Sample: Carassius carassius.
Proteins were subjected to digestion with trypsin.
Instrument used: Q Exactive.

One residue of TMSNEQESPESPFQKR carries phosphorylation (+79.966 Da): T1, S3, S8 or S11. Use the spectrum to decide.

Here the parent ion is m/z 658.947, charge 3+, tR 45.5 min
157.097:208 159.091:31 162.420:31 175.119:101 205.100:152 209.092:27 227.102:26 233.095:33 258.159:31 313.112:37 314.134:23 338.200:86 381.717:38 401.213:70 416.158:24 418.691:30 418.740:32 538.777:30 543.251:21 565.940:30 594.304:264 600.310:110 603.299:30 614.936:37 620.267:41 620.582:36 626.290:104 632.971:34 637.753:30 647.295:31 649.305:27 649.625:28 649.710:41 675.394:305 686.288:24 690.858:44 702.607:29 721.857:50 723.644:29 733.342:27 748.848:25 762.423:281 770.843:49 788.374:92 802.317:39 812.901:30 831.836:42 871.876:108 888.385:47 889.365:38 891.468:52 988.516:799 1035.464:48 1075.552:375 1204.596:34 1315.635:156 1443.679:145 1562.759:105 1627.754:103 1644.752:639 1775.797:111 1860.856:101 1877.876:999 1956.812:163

Ion evidence (b2+ at 233.095 and y14++ at 871.876) fits S3, not T1. Ion(s) y13++ at 788.374, y9+ at 1075.552 and y10+ at 1204.596: match for S3, no match for S8. The ions y6+ at 762.423, y8+ at 988.516 and y9+ at 1075.552 fit S3 and not S11. The residue carrying it is S3: TMS[Phospho]NEQESPESPFQKR.

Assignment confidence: 99%
Assignments: 175.12 -> y1+ | 205.10 -> a2+ | 209.09 -> internal PE-H2O | 227.10 -> internal PE | 233.10 -> b2+ | 314.13 -> internal ESP | 338.20 -> y5++ | 381.72 -> y6++ | 416.16 -> b4-H3PO4+ | 626.29 -> precursor-H3PO4+++ | 675.39 -> y5+ | 762.42 -> y6+ | 788.37 -> y13++ | 871.88 -> y14++ | 891.47 -> y7+ | 988.52 -> y8+ | 1075.55 -> y9+ | 1204.60 -> y10+ | 1315.64 -> y11-NH3+ | 1443.68 -> y12-H2O+ | 1644.75 -> y14-H3PO4+ | 1775.80 -> y15-H3PO4+